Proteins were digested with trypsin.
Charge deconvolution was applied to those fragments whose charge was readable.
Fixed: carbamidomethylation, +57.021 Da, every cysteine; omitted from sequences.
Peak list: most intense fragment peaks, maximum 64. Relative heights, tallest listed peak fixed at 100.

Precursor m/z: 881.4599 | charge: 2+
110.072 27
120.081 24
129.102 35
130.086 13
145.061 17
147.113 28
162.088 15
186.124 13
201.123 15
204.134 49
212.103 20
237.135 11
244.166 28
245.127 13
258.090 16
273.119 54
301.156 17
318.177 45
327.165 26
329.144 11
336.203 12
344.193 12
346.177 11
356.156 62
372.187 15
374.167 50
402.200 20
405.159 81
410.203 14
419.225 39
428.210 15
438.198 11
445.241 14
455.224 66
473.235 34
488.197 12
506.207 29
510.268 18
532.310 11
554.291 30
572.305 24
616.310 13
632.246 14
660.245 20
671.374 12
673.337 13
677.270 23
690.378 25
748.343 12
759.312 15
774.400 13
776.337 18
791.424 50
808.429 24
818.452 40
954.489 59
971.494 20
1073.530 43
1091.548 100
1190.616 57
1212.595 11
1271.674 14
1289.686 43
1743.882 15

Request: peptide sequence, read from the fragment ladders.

Neutral mass 1760.905 Da (precursor m/z 881.4599, 2+).

Reading the y ions from the C-terminus, with water plus a proton (19.018) as the start:
y1 147.113: +128.095 = K
y2 204.134: +57.021 = G
y3 318.177: +114.043 = N
y4 419.225: +101.048 = T
y5 532.310: +113.085 = L/I
y7 690.378: +158.068 = a gap, perhaps A + S, or G + T
y8 791.424: +101.046 = T
y9 954.489: +163.065 = Y
y10 1091.548: +137.059 = H
y11 1190.616: +99.068 = V
y12 1289.686: +99.070 = V
Last y ion to whole peptide (MH+): 472.23 = unidentified residues

b ions read from the N-terminal end; the starting point is a proton (1.007):
b2 145.061: +144.054 = a gap, perhaps G + S
b3 273.119: +128.058 = Q
b4 374.167: +101.048 = T
b5 473.235: +99.068 = V
b6 572.305: +99.070 = V
b7 671.374: +99.069 = V
b8 808.429: +137.055 = H
b9 971.494: +163.065 = Y

Partial sequence: <gap 144.054>QTVVVHYT<gap 158.068>LTNGK. Read L as L or I.

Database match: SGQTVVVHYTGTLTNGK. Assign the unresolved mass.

- SG: calculated 144.053, observed 144.054
- GT: calculated 158.069, observed 158.068
Peptide mass: 1760.906 Da (calculated).

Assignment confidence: confident
Annotated peaks:
  147.113 y1
  204.134 y2
  318.177 y3
  419.225 y4
  532.310 y5
  690.378 y7
  791.424 y8
  954.489 y9
  1091.548 y10
  1190.616 y11
  1289.686 y12
  145.061 b2
  273.119 b3
  374.167 b4
  473.235 b5
  572.305 b6
  671.374 b7
  808.429 b8
  971.494 b9
  129.102 y1-H2O
  130.086 y1-NH3
  186.124 y2-H2O
  402.200 y4-NH3
  774.400 y8-NH3
  1073.530 y10-H2O
  1271.674 y12-H2O
  356.156 b4-H2O
  455.224 b5-H2O
  554.291 b6-H2O
  1212.595 b12-H2O
  245.127 a3
  445.241 a5
  201.123 internal-TV
  237.135 internal-VH
  336.203 internal-VVH
  110.072 immonium H